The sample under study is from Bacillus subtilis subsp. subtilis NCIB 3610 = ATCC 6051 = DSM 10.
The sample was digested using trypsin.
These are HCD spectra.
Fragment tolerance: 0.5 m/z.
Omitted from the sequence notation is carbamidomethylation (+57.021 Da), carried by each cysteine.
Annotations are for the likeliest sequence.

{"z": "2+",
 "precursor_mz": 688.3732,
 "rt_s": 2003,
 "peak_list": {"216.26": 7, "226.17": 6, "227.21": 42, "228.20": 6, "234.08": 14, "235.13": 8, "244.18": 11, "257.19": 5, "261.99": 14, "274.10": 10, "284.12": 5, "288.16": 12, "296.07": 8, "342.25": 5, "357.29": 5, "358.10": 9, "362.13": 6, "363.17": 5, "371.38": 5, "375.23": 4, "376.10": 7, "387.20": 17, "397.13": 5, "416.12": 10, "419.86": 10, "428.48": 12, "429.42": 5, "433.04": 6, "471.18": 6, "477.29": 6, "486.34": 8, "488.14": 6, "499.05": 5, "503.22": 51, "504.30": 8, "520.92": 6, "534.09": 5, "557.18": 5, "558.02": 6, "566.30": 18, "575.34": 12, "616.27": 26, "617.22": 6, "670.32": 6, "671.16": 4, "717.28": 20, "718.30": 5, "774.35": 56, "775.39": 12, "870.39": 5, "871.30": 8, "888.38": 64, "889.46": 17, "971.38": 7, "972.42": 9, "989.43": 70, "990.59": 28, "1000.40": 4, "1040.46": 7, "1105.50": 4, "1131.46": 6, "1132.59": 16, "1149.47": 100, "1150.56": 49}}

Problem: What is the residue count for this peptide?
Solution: Number of residues: 12.

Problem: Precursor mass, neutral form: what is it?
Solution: It is 1374.732 Da, since (m/z − 1.00728) × 2 gives that value.

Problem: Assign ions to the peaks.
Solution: 288.16 is y2 +LR; 416.12 is y3 +Q; 503.22 is y4 +S; 616.27 is y5 +I; 717.28 is y6 +T; 774.35 is y7 +G; 888.38 is y8 +N; 989.43 is y9 +T; 1149.47 is y10 +C; 575.34 is y10++; 227.21 is b2 +II; 387.20 is b3 +C; 488.14 is b4 +T; 870.39 is y8-H2O; 871.30 is y8-NH3; 971.38 is y9-H2O; 972.42 is y9-NH3; 486.34 is y9-H2O++; 1131.46 is y10-H2O; 566.30 is y10-H2O++; 471.18 is b4-NH3; 504.30 is y4 isotope; 617.22 is y5 isotope; 718.30 is y6 isotope; 775.39 is y7 isotope; 889.46 is y8 isotope; 990.59 is y9 isotope; 1150.56 is y10 isotope

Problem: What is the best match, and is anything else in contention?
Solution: IICTNGTISQLR
Reliability: high

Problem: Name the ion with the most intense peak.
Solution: mz=1149.47; ion=y10; description=the last 10 residues (CTNGTISQLR), charge 1+

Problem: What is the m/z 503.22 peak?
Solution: Peak at m/z 503.22, assigned y4: the last 4 residues (SQLR), charge 1+.

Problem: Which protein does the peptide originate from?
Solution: Uncharacterized protein YusF (yusF, O32172), residues 55 to 66; the same sequence is also encoded elsewhere (other genes: 1).